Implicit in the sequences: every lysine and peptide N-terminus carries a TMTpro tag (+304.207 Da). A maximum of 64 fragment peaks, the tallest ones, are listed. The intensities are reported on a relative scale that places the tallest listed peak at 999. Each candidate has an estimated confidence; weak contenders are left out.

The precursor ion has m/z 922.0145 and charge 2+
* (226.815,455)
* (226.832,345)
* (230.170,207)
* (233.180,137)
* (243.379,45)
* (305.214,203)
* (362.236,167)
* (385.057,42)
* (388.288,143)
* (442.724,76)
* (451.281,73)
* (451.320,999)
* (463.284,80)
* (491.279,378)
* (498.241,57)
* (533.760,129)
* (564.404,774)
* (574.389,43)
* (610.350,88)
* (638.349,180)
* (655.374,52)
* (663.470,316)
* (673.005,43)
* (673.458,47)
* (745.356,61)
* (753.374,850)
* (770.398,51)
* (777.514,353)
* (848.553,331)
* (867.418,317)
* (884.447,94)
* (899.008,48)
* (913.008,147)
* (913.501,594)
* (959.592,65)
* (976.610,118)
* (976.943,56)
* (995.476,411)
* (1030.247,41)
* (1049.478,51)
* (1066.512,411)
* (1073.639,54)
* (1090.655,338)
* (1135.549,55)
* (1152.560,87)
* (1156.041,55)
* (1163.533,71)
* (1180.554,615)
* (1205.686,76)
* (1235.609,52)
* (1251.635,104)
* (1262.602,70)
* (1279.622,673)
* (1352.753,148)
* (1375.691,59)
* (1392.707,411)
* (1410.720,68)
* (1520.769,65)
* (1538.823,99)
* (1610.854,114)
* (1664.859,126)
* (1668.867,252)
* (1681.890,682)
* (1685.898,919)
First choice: GEFDNQANVLK
P(correct): 0.99
Formula: C69[13C]14H133N17[15N]4O25 | Mass error: +0.6 ppm | Share of listed intensity explained: 66% | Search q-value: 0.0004 | Protein: Peptidyl-dipeptidase (dcp, Q6MII6) | Protein's organism: Bdellovibrio bacteriovorus | Observed mass: 1842.014 Da
Matched peaks: {"305.214": "whole tag", "362.236": "b1", "451.320": "y1", "463.284": "a2", "491.279": "b2", "564.404": "y2", "610.350": "a3", "638.349": "b3", "663.470": "y3", "753.374": "b4", "777.514": "y4", "848.553": "y5", "867.418": "b5", "913.008": "precursor-H2O(2+)", "913.501": "precursor-NH3(2+)", "959.592": "y6-NH3", "976.610": "y6", "995.476": "b6", "1049.478": "b7-NH3", "1066.512": "b7", "1090.655": "y7", "1152.560": "a8", "1163.533": "b8-NH3", "1180.554": "b8", "1205.686": "y8", "1251.635": "a9", "1262.602": "b9-NH3", "1279.622": "b9", "1352.753": "y9", "1375.691": "b10-NH3", "1392.707": "b10"}

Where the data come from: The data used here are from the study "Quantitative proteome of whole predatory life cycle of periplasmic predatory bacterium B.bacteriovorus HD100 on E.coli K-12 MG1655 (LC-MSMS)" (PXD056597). Species: Bdellovibrio bacteriovorus HD100. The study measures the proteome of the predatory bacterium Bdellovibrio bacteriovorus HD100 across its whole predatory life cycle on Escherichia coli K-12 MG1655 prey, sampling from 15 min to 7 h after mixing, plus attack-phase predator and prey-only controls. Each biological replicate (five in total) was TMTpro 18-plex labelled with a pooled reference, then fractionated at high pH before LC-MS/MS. Protein cleavage by trypsin. Data acquired on Orbitrap Fusion Lumos.